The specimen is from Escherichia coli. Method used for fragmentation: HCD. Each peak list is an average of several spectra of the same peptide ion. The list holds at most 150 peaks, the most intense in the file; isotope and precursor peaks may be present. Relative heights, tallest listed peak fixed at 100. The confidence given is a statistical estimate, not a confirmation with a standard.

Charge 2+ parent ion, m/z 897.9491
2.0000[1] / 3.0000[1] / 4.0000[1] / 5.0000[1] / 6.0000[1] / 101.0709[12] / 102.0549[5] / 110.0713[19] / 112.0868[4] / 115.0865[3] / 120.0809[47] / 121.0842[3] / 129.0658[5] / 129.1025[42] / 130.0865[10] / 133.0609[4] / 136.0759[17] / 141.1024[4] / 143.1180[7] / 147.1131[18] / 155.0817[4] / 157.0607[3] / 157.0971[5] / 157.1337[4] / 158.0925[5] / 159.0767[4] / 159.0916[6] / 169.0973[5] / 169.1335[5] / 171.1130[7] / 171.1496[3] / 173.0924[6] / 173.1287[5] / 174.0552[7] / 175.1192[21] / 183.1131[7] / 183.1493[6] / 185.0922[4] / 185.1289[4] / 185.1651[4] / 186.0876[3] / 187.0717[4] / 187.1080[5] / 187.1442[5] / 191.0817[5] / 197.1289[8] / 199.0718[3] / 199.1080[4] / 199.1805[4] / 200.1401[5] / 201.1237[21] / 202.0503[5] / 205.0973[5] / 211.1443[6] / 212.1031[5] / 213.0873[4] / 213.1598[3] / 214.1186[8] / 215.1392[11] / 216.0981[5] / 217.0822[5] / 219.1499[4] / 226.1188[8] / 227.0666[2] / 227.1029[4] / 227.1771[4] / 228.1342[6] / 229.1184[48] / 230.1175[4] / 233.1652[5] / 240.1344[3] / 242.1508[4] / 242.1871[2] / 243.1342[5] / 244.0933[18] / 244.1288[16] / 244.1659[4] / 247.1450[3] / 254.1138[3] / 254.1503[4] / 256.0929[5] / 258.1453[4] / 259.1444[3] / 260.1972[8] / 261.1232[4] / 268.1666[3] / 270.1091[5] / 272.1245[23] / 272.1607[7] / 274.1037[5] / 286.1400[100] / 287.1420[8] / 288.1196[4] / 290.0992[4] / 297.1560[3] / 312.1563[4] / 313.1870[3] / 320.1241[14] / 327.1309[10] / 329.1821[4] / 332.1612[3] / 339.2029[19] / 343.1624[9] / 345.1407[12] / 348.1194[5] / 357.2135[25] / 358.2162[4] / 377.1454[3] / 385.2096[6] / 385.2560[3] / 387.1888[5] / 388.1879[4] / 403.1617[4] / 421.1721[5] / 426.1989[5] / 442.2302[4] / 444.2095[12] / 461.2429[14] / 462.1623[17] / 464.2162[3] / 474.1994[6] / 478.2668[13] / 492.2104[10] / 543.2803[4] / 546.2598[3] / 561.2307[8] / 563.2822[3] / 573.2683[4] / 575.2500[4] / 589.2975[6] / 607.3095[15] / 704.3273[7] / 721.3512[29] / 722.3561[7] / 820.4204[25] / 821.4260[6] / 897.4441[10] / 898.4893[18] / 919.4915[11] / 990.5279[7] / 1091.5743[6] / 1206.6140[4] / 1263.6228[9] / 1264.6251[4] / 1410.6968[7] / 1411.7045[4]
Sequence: IDGVFGDTAVVNEW[Dioxidation]LK
Match probability: 99%
Elemental formula: C81H123N19O27
Calculated mass: 1793.8836 Da
Intensity explained: 63%
Order not shown by the fragments: I1-D2
Annotation: imm(E) = 102.0549; imm(F) = 120.0809; imm(F) 13C = 121.0842; y1-H2O = 129.1025; y1-NH3 = 130.0865; internal AV-CO = 143.1180; y1 = 147.1131; internal TA-H2O = 155.0817; internal GV = 157.0971; imm(W) = 159.0916; internal AV = 171.1130; internal TA = 173.0924; internal DT-H2O = 199.0718; a2 = 201.1237; internal FG = 205.0973; internal VN = 214.1186; internal NE-CO = 216.0981; internal DT = 217.0822; internal VF-CO = 219.1499; b2 = 229.1184; b2 13C = 230.1175; y2-H2O = 242.1871; internal NE = 244.0933; internal VF = 247.1450; internal TAV-H2O = 254.1503; internal GDT-H2O = 256.0929; a3 = 258.1453; y2 = 260.1972; internal DTA-H2O = 270.1091; internal DGV = 272.1245; internal TAV = 272.1607; internal GDT = 274.1037; b3 = 286.1400; b3 13C = 287.1420; internal DTA = 288.1196; internal VVN = 313.1870; internal FGD = 320.1241; internal W[Dioxidation]L = 332.1612; internal VNE = 343.1624; internal GDTA = 345.1407; internal EW[Dioxidation] = 348.1194; a4 = 357.2135; a4 13C = 358.2162; b4 = 385.2096; internal DTAV = 387.1888; internal FGDT = 421.1721; internal VVNE = 442.2302; y3-NH3 = 461.2429; internal NEW[Dioxidation] = 462.1623; y3 = 478.2668; internal VNEW[Dioxidation] = 561.2307; internal NEW[Dioxidation]L = 575.2500; b6 = 589.2975; y4 = 607.3095; b7 = 704.3273; y5 = 721.3512; y5 13C = 722.3561; y6 = 820.4204; y6 13C = 821.4260; y7 = 919.4915; y8 = 990.5279; y9 = 1091.5743; y11 = 1263.6228; y11 13C = 1264.6251; y12 = 1410.6968; y12 13C = 1411.7045